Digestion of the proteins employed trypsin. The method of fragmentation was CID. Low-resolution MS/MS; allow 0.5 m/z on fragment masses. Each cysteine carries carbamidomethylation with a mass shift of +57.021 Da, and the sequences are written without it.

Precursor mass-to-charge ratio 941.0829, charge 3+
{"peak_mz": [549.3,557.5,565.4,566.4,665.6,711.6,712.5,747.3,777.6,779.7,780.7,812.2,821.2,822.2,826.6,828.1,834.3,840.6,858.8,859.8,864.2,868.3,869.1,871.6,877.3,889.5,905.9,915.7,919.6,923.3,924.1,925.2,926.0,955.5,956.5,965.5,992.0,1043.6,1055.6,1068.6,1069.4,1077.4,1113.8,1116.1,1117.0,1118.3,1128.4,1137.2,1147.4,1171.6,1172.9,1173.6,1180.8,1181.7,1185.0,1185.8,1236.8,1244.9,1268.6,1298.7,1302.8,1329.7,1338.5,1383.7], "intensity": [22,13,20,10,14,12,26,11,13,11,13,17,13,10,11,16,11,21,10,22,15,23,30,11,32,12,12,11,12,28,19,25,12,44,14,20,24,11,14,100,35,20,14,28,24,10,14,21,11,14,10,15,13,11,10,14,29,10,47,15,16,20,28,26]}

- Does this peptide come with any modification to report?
  No, none.

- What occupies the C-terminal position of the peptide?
  K = lysine.

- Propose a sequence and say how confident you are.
  SSSKDNQSMSDSALDSILDQYSEDAK
Confidence in the match: 0.99
Alternatives: none

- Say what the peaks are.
  y5: 549.3
y6: 712.5
y7: 840.6
y8: 955.5
y9: 1068.6
y11: 1268.6
y12: 1383.7
y15^2+: 828.1
b7: 747.3
b8: 834.3
b9: 965.5
b15^2+: 777.6
b16^2+: 821.2
b17^2+: 877.3
b20^2+: 1055.6
b21^2+: 1137.2
b22^2+: 1180.8
b24^2+: 1302.8
b25^2+: 1338.5
y8 iso1: 956.5
y9 iso1: 1069.4

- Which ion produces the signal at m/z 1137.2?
  The signal at m/z 1137.2 is annotated b21^2+: the first 21 residues (SSSKDNQSMSDSALDSILDQY), charge 2+.

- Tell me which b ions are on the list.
  b7, b8, b9, b15, b16, b17, b20, b21, b22, b24 and b25.